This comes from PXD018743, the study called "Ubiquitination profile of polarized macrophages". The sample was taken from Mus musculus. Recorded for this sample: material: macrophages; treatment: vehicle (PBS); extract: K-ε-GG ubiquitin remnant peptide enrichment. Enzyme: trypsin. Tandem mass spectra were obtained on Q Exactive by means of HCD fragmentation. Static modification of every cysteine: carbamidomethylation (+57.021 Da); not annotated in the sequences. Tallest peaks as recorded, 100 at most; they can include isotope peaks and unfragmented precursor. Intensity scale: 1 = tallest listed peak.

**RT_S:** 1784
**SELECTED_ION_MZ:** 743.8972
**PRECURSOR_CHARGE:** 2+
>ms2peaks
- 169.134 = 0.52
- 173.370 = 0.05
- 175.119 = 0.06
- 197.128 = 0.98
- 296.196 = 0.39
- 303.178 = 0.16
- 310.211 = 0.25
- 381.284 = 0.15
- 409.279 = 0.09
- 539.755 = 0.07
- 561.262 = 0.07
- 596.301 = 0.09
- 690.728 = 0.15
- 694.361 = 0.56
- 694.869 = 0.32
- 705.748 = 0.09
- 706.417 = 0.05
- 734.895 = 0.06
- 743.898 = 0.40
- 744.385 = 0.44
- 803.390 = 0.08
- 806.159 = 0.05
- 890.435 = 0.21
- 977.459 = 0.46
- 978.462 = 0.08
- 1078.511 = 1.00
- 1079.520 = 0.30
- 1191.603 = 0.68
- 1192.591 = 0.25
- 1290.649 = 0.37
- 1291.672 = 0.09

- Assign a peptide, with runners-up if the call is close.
    VPVITSSK[+114.0429]EEQR (99%)

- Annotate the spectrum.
  y(1) (175.12), y(2) (303.18), y(4) (561.26), y(5) (803.39), y(6) (890.44), y(7) (977.46), y(8) (1078.51), y(8)++ (539.76), y(9) (1191.60), y(9)++ (596.30), y(10) (1290.65), y(11)++ (694.36), b(2) (197.13), b(3) (296.20), b(4) (409.28), a(2) (169.13), a(4) (381.28), precursor-H2O++ (734.90), precursor++ (743.90), int. PVI (310.21), y(11)++ isotope (694.87), y(7) isotope (978.46), y(8) isotope (1079.52)

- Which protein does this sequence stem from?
  BTB/POZ domain-containing adapter for CUL3-mediated RhoA degradation protein 3 (Kctd10, Q922M3), residues 140 to 151.

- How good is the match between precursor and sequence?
  The theoretical m/z is 743.8966, which gives an error of +0.8 ppm.